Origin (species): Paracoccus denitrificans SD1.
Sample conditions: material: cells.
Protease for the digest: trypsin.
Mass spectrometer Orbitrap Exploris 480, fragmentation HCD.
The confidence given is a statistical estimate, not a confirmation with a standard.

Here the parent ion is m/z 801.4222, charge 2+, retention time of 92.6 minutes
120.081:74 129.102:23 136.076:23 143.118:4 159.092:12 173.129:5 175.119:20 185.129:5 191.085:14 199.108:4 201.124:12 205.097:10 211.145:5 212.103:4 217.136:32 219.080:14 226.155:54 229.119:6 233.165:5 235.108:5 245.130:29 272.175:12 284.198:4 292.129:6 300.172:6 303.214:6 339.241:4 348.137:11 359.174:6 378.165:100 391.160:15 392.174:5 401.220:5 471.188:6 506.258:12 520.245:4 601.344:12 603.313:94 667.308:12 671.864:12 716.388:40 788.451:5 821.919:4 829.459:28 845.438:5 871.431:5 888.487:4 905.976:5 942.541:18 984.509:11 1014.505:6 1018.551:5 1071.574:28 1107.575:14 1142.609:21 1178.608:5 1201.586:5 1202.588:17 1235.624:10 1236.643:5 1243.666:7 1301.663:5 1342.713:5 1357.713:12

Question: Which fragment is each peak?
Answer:
175.119  y1
217.136  a2
245.130  b2
359.174  b3
601.344  y5
829.459  y7
942.541  y8
1071.574  y9
1142.609  y10
1243.666  y11
1357.713  y12

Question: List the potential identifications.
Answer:
#1 MLNTAEILDQLANR | 0.99

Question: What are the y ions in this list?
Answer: y1, y5, y7, y8, y9, y10, y11 and y12.

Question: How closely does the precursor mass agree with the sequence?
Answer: The calculated m/z is 801.4194, so the error is +3.5 ppm.

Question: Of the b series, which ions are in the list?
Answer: b2 and b3.